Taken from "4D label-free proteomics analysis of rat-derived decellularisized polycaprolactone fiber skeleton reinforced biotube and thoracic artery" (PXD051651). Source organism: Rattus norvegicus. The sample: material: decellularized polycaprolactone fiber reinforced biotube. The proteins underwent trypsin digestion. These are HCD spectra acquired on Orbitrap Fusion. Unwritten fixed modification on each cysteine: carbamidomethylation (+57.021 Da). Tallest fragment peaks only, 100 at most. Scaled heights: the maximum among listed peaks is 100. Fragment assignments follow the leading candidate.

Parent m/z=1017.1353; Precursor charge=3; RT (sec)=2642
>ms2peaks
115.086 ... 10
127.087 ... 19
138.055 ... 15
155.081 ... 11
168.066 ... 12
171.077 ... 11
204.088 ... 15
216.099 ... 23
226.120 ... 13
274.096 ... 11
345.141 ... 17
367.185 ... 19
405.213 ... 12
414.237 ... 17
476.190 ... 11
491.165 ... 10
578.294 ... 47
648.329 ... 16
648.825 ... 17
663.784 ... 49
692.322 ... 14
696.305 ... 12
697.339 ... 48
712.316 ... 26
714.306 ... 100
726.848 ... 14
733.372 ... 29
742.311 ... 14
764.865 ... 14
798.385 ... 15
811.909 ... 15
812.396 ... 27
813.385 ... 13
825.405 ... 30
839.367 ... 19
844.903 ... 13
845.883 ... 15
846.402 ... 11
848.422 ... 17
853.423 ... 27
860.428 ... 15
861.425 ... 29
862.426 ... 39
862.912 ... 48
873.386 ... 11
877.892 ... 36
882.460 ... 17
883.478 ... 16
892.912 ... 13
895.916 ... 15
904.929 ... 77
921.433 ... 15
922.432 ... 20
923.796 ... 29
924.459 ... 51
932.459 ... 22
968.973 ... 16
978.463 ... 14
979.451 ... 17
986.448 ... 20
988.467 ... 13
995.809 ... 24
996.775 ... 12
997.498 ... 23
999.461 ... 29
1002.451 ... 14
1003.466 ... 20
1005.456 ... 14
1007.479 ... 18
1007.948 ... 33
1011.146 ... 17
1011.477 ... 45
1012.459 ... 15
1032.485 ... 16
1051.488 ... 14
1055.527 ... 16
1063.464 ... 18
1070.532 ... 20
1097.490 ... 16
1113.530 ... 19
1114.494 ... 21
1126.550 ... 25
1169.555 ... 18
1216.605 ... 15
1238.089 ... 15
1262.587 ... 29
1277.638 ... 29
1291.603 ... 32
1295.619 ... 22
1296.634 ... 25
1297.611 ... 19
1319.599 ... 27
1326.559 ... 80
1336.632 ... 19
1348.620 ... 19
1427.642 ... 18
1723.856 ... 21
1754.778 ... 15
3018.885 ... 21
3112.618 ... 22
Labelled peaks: 405.21 (y3), 692.32 (y6), 839.37 (y7), 986.45 (y8), 1114.49 (y9), 1326.56 (y11), 663.78 (y11(2+)), 1427.64 (y12), 714.31 (y12(2+)), 1754.78 (y15), 877.89 (y15(2+)), 1063.46 (y18(2+)), 1169.56 (y20(2+)), 1238.09 (y21(2+)), 216.10 (b2), 345.14 (b3), 476.19 (b4), 712.32 (b6), 825.41 (b7), 924.46 (b8), 1295.62 (b11), 648.33 (b11(2+)), 811.91 (b14(2+)), 1723.86 (b15), 862.43 (b15(2+)), 1032.49 (b18(2+)), 922.43 (y8-CH4SO), 845.88 (y15-CH4SO(2+)), 1277.64 (b11-H2O), 853.42 (b15-H2O(2+)), 1097.49 (b19-NH3(2+)), 995.81 (prec-CH4SO(3+)), 1011.15 (prec-H2O(3+)), 1011.48 (prec-NH3(3+)), 648.83 (b11(2+) 13C)
Ranked matches:
- SQEMVHLVNKEPTETPDQFM[+15.9949]TADETR [very strong]
Modified residues: oxidation on M20 | Chemical formula: C127H201N35O48S2 | Mass error: +1.2 ppm | Bond coverage: 15 of 25 | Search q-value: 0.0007 | Protein: CD44 antigen (Cd44, P26051) | Residues: 467-492 | Neutral mass: 3048.384 Da | Residues the ladder does not order: S1-Q2, N9-E11, P12-E14, P16-D17, T21-D23, E24-R26